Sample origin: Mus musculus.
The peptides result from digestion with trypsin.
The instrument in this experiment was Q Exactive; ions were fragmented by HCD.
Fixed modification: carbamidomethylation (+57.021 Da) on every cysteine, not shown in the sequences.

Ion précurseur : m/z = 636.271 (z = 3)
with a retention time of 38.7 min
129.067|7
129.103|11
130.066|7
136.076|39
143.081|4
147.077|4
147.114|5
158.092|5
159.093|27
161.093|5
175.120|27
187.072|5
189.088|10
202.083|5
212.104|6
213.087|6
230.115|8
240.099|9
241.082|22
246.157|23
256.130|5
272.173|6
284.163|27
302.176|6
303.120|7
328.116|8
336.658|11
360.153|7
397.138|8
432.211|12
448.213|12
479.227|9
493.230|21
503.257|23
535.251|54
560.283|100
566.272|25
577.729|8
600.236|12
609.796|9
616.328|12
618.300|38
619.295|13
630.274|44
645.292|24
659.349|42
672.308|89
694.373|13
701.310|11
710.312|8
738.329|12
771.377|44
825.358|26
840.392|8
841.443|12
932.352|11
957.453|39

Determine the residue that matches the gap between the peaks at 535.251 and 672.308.
Measured gap 137.057 versus residue mass 137.059: a match to histidine (H).

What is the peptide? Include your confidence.
QESSGENSMWVHSASDR
Reliability: near certain, 99%

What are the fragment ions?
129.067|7 [unknown]
129.103|11 [unknown]
130.066|7 [unknown]
136.076|39 [unknown]
143.081|4 [unknown]
147.077|4 [unknown]
147.114|5 [unknown]
158.092|5 [y1-NH3]
159.093|27 [immonium W]
161.093|5 [unknown]
175.120|27 [y1]
187.072|5 [internal-GE]
189.088|10 [unknown]
202.083|5 [internal-NS]
212.104|6 [unknown]
213.087|6 [unknown]
230.115|8 [a2]
240.099|9 [b2-H2O]
241.082|22 [b2-NH3]
246.157|23 [unknown]
256.130|5 [unknown]
272.173|6 [unknown]
284.163|27 [unknown]
302.176|6 [unknown]
303.120|7 [unknown]
328.116|8 [b3-NH3]
336.658|11 [y6^2]
360.153|7 [y3-NH3]
397.138|8 [unknown]
432.211|12 [unknown]
448.213|12 [y4]
479.227|9 [y8^2]
493.230|21 [unknown]
503.257|23 [unknown]
535.251|54 [y5]
560.283|100 [unknown]
566.272|25 [unknown]
577.729|8 [unknown]
600.236|12 [b6-H2O]
609.796|9 [unknown]
616.328|12 [unknown]
618.300|38 [unknown]
619.295|13 [unknown]
630.274|44 [precursor-H2O^3]
645.292|24 [y11^2]
659.349|42 [unknown]
672.308|89 [y6]
694.373|13 [unknown]
701.310|11 [unknown]
710.312|8 [unknown]
738.329|12 [y13^2]
771.377|44 [y7]
825.358|26 [y15^2]
840.392|8 [unknown]
841.443|12 [unknown]
932.352|11 [b9-H2O]
957.453|39 [y8]

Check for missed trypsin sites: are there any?
Missed cleavages: none.

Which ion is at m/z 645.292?
What appears at m/z 645.292 is y11^2, namely the last 11 residues (NSMWVHSASDR), charge 2+.

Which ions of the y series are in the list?
y1, y4, y5, y6, y7, y8, y11, y13 and y15.

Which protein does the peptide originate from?
Corepressor interacting with RBPJ 1 (Cir1, Q9DA19), residues 355 to 371.